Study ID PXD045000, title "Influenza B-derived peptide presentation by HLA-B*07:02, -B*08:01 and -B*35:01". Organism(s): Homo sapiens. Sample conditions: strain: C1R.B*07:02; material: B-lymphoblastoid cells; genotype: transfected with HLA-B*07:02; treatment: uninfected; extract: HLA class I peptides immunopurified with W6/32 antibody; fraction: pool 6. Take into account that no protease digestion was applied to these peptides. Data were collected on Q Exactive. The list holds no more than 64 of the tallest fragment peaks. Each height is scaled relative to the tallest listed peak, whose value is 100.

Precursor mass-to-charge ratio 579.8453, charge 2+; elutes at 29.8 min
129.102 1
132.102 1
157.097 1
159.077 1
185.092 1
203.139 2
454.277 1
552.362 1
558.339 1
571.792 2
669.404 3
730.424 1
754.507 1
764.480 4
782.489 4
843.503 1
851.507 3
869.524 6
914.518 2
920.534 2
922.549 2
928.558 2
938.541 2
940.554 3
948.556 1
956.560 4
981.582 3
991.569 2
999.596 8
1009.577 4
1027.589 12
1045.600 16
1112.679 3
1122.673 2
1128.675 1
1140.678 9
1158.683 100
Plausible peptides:
- SPIRSKLSSAL | firm
Modifications: none
Mass error: -0.7 ppm
Matched intensity: 74%
Backbone bonds with an ion: 7 of 10
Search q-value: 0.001
Species: Homo sapiens
Residues the ladder does not order: S1-P2, I3-R4, S5-K6
Matched peaks: 132.102 (y1), 157.097 (a2), 185.092 (b2), 203.139 (y2), 454.277 (b4), 669.404 (b6), 764.480 (b7-H2O), 782.489 (b7), 843.503 (y8-H2O), 851.507 (b8-H2O), 869.524 (b8), 928.558 (a9), 938.541 (b9-H2O), 956.560 (b9), 999.596 (a10), 1009.577 (b10-H2O), 1027.589 (b10), 1158.683 (prec)